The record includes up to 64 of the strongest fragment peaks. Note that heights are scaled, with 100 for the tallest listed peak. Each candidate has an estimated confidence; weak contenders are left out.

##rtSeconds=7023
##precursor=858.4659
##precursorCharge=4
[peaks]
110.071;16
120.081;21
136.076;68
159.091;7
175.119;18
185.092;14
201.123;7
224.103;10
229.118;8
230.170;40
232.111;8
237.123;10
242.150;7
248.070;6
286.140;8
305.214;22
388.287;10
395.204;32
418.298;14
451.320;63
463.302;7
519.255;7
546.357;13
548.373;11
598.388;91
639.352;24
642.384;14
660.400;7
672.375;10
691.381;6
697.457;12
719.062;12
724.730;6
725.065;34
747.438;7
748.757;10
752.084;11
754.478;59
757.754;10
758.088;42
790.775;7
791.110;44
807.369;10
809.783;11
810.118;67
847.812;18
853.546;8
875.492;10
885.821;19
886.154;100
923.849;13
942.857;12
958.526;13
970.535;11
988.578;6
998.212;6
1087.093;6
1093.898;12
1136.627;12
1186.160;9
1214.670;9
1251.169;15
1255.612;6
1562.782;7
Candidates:
  (tmtpro)-IQNSQLQLQLNQDLSILHQDDGSSK(tmtpro) | 90%
Chemical formula: C134[13C]14H246N38[15N]4O50
Precursor mass error: -0.1 ppm
Cleavages seen: 7 of 24
Organism: Homo sapiens
Precursor neutral mass: 3429.834 Da
Matched peaks: [(451.320, "y(1)"), (418.298, "b(1)"), (546.357, "b(2)"), (660.400, "b(3)"), (747.438, "b(4)"), (875.492, "b(5)"), (988.578, "b(6)"), (642.384, "b(3)-H2O"), (110.071, "imm. H"), (305.214, "intact tag")]

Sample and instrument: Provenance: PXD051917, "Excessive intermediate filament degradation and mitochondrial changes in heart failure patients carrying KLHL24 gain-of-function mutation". The sample originates from Homo sapiens. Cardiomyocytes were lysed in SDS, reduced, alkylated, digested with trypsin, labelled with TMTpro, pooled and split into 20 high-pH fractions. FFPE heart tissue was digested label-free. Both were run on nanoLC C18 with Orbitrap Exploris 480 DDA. The proteins had been digested by trypsin. The measurements used Orbitrap Exploris 480 as the mass spectrometer and HCD for fragmentation.